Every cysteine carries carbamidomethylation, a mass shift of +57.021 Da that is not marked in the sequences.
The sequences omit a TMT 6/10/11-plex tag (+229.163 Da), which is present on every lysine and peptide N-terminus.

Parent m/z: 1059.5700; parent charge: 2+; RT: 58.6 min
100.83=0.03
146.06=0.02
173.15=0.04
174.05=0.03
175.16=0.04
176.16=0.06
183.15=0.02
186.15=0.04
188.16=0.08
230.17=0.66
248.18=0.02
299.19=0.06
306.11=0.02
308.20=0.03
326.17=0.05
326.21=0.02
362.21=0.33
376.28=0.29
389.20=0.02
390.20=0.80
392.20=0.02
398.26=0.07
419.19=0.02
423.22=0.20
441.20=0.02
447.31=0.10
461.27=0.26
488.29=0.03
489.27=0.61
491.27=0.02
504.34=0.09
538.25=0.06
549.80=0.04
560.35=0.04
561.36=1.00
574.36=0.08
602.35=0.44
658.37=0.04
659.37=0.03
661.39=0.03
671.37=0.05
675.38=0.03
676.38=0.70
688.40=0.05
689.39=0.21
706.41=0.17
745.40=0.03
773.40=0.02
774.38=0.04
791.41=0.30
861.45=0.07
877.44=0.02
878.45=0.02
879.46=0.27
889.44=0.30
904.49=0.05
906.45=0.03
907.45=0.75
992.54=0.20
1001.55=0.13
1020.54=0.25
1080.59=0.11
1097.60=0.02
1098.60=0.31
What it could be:
1. CVLSW(diox)LPPLDDGGAK | very likely, 90%
Mods: dioxidation on W5
Chemical formula: C89[13C]8H154N20[15N]2O28S
Monoisotopic mass: 2117.1233 Da
Mass error: +1.0 ppm
Backbone bonds with an ion: 14 of 14
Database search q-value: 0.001
Source protein: Titin (Ttn, A2ASS6)
Protein's organism: Mus musculus
Measured neutral mass: 2117.125 Da
Stretches of unproven order: none
Assignments:
230.17,tag ion
306.11,int(SW(diox))
308.20,int(LPP)
326.17,int(PLD)
362.21,a1
376.28,y1
390.20,b1
419.19,int(LSW(diox))
423.22,int(PPLD)
441.20,int(PLDD)
447.31,y2
461.27,a2
489.27,b2
504.34,y3
538.25,int(PPLDD)
549.80,y9(2+)
561.36,y4
574.36,a3
602.35,b3
658.37,y5-H2O
661.39,a4
671.37,b4-H2O
676.38,y5
689.39,b4
773.40,y6-H2O
774.38,y6-NH3
791.41,y6
879.46,a5
889.44,b5-H2O
904.49,y7
907.45,b5
992.54,a6
1001.55,y8
1020.54,b6
1080.59,y9-H2O
1098.60,y9

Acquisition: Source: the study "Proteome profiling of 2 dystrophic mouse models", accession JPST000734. This sample is of Mus musculus origin. Sample conditions: strain: C57BL/6 background; material: tibialis anterior muscle; health: mixed: healthy and Duchenne muscular dystrophy models; time: 80 weeks of age; multiplexed genotypes: wild type, mdx, mdx52 (3 mice each); fraction: IEF fraction 18. Enzyme used for proteolysis: trypsin. These are HCD spectra acquired on Q Exactive.